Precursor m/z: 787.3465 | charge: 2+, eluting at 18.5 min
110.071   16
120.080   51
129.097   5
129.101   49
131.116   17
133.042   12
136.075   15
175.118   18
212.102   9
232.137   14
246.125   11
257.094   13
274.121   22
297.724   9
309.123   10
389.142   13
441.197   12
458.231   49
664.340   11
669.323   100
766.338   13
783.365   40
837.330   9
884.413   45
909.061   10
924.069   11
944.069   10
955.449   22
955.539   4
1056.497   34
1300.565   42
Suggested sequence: LC[+57.0215]DETATNPNPE[+57.0215]R - 70% / something else - 30%
Precursor neutral mass: 1572.678 Da
Peak identities: {"y(1)": 175.118, "y(3)": 458.231, "y(5)": 669.323, "y(6)": 783.365, "y(7)": 884.413, "y(8)": 955.449, "y(9)": 1056.497, "y(11)": 1300.565, "b(2)": 274.121, "b(3)": 389.142, "y(6)-NH3": 766.338, "a(2)": 246.125, "internal-NP": 212.102, "Imm-C(cam)": 133.042}

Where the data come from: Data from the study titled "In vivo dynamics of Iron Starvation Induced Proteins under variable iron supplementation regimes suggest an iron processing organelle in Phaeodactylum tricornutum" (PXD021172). The sample was prepared from Phaeodactylum tricornutum. Sample conditions: material: cells. Proteins were digested with trypsin. The mass spectrometer used for acquisition was Q Exactive Plus.